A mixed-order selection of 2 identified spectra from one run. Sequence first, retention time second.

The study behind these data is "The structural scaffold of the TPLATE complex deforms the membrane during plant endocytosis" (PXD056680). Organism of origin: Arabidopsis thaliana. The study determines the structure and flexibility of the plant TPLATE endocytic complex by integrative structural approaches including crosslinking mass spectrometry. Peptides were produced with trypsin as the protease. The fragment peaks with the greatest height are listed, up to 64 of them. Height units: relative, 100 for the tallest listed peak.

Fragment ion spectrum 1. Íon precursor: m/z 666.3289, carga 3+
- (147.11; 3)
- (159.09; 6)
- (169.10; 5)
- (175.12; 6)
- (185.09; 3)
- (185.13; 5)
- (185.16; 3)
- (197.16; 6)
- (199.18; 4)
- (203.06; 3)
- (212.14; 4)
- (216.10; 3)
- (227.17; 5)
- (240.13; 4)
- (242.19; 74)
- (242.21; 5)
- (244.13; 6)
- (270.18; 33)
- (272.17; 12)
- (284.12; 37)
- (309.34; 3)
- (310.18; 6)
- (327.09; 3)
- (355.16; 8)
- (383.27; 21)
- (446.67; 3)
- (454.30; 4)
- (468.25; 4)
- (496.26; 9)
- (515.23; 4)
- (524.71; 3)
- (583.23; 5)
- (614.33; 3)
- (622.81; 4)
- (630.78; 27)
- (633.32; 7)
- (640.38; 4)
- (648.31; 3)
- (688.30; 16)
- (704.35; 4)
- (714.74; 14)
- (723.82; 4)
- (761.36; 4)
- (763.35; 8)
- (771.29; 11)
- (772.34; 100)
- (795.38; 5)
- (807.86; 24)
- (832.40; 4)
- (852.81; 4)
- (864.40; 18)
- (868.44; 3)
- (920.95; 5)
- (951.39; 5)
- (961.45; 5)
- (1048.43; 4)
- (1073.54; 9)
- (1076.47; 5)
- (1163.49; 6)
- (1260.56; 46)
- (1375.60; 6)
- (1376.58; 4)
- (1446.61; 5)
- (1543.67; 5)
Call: [Carbamidomethyl]-VILAPADPSDEAQHWYK, 0.85; or something else, 0.15
Peak assignments: y1 (147.11) | immonium W (159.09) | internal AP (169.10) | internal PS (185.09) | internal LA (185.13) | internal IL-28 (199.18) | internal SD (203.06) | internal IL (227.17) | internal APA (240.13) | a2 (242.19) | b2 (270.18) | internal PAD (284.12) | y2 (310.18) | internal APAD (355.16) | b3 (383.27) | b4 (454.30) | y3 (496.26) | internal PADPSD (583.23) | y10(2+) (630.78) | y4 (633.32) | y11(2+) (688.30) | y12(2+) (723.82) | y13(2+) (772.34) | y14(2+) (807.86) | y6 (832.40) | y15(2+) (864.40) | y16(2+) (920.95) | y7 (961.45) | y8 (1076.47) | y9 (1163.49) | y10 (1260.56) | y11 (1375.60) | y12 (1446.61) | y13 (1543.67)
Eluted at 79.8 min

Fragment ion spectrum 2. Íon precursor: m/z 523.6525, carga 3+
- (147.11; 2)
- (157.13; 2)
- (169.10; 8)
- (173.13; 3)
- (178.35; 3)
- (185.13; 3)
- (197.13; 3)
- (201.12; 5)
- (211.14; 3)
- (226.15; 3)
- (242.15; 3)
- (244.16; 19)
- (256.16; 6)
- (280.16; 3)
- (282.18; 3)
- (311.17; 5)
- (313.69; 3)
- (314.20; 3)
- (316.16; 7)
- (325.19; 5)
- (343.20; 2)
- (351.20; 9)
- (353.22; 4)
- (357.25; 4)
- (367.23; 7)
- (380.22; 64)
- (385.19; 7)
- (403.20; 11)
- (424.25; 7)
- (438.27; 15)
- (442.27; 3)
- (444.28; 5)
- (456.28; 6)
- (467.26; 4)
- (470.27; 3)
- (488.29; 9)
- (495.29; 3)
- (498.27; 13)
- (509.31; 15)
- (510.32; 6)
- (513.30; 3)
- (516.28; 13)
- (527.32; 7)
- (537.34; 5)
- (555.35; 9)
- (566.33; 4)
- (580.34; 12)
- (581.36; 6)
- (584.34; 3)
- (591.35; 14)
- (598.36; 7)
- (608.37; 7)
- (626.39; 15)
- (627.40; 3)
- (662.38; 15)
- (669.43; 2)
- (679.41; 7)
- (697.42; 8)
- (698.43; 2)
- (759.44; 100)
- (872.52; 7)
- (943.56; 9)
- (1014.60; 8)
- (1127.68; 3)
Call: AAVSILAALPAFSLPK, 0.99
Peak assignments: y1 (147.11) | internal LA-28 (157.13) | internal PA (169.10) | internal SI-28 (173.13) | internal LA (185.13) | internal SI (201.12) | internal LP (211.14) | y2-18 (226.15) | b3 (242.15) | y2 (244.16) | internal LAA (256.16) | internal ALP (282.18) | b4-18 (311.17) | internal SIL (314.20) | internal PAF (316.16) | internal AALP (353.22) | y3 (357.25) | y7(2+) (380.22) | internal PAFS (403.20) | b5-18 (424.25) | b5 (442.27) | y4 (444.28) | internal PAFSL (516.28) | b6-18 (537.34) | b6 (555.35) | y5 (591.35) | b7-18 (608.37) | b7 (626.39) | y6 (662.38) | b8-18 (679.41) | b8 (697.42) | y7 (759.44) | y8 (872.52) | y9 (943.56) | y10 (1014.60) | y11 (1127.68)
Eluted at 125.8 min